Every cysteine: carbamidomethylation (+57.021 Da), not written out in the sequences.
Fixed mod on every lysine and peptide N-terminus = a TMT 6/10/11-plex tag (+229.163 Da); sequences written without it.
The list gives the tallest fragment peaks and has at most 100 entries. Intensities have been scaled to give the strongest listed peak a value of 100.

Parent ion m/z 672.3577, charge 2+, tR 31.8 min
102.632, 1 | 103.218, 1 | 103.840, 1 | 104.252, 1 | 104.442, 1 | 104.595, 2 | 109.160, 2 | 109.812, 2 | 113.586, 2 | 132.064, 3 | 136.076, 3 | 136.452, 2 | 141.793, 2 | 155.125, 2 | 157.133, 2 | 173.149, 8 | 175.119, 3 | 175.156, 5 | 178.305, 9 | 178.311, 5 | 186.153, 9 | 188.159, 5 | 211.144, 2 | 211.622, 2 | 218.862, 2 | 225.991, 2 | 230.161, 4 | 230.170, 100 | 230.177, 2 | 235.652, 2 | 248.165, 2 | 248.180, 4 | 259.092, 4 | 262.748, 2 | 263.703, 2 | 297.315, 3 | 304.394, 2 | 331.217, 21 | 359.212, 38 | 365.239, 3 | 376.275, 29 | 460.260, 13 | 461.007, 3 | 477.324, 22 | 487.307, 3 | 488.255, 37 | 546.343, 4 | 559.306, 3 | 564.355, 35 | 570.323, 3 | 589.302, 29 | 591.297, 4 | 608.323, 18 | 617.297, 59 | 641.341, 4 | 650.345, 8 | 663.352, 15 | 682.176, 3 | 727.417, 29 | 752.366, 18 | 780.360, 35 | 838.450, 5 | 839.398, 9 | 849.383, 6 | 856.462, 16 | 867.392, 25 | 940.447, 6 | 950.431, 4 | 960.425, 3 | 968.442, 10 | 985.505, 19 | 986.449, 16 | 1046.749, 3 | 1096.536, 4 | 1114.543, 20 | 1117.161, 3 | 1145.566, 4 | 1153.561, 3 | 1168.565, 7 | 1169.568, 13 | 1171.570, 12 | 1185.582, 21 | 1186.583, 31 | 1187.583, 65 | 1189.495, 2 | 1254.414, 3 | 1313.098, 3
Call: EEEYSTK - 99%
PTMs: only the fixed ones | Chemical formula: C53[13C]8H96N10[15N]2O21 | Mass error: -1.0 ppm | Intensity explained: 62% | Bond coverage: 6 of 6 | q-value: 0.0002 | Protein match: Isoform 2 of Tropomyosin beta chain (Tpm2, P58774-2) | Residues: 211-217 | Organism: Mus musculus | Neutral mass: 1342.701 Da | Cleavage: one end was not made by the enzyme
Fragment assignments:
ion	m/z
imm(Y)	136.076
intact tag	230.170
int. EE	259.092
a1+	331.217
b1+	359.212
y1+	376.275
a2+	460.260
y2+	477.324
b2+	488.255
y3-H2O+	546.343
y3+	564.355
a3+	589.302
b3+	617.297
parent-H2O++	663.352
y4+	727.417
a4+	752.366
b4+	780.360
y5-H2O+	838.450
a5+	839.398
b5-H2O+	849.383
y5+	856.462
b5+	867.392
a6+	940.447
b6-H2O+	950.431
b6+	968.442
y6+	985.505

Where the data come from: Origin (species): Mus musculus. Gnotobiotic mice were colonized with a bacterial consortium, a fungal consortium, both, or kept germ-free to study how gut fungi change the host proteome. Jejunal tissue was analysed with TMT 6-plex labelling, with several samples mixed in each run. The digestion used trypsin. Measured on Orbitrap Fusion Lumos (HCD).